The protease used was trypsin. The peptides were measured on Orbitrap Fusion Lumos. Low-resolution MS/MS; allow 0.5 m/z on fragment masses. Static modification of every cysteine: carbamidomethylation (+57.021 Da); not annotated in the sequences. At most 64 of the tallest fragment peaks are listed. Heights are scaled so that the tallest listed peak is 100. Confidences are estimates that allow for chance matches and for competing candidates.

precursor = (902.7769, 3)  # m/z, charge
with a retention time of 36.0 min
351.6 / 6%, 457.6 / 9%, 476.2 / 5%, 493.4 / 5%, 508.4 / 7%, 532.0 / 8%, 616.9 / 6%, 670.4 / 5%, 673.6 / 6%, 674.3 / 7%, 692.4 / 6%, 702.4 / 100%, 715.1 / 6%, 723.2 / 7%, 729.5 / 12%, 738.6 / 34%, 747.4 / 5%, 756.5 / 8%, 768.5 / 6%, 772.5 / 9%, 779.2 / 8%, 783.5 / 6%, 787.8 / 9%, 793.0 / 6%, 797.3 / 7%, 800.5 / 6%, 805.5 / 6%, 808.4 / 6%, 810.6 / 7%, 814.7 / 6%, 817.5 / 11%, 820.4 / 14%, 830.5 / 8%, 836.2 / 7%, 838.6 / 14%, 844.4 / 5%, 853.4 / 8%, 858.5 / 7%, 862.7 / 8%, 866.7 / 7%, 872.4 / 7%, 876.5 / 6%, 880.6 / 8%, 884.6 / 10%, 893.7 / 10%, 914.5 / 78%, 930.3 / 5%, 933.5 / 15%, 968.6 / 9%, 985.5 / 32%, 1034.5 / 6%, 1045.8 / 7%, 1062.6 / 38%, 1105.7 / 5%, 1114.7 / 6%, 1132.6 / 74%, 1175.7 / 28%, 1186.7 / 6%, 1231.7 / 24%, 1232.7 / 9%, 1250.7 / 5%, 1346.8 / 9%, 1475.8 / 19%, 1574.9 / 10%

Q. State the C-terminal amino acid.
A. Arginine [R].

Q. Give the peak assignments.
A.
* 476.2 = y4
* 702.4 = y6
* 817.5 = y7
* 914.5 = y8
* 457.6 = y8^2
* 985.5 = y9
* 493.4 = y9^2
* 1132.6 = y10
* 1231.7 = y11
* 508.4 = b4
* 692.4 = b6
* 820.4 = b7
* 933.5 = b8
* 1062.6 = b9
* 532.0 = b9^2
* 1175.7 = b10
* 1346.8 = b12
* 1475.8 = b13
* 738.6 = b13^2
* 1574.9 = b14
* 787.8 = b14^2
* 800.5 = y7-NH3
* 968.6 = y9-NH3

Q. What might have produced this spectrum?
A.
1) WAIHPSQIEIGNEVFAPDPETAER: 99%

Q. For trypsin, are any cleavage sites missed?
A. There are none.

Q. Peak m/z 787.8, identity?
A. m/z 787.8 is due to b14^2, that is, the first 14 residues (WAIHPSQIEIGNEV), charge 2+.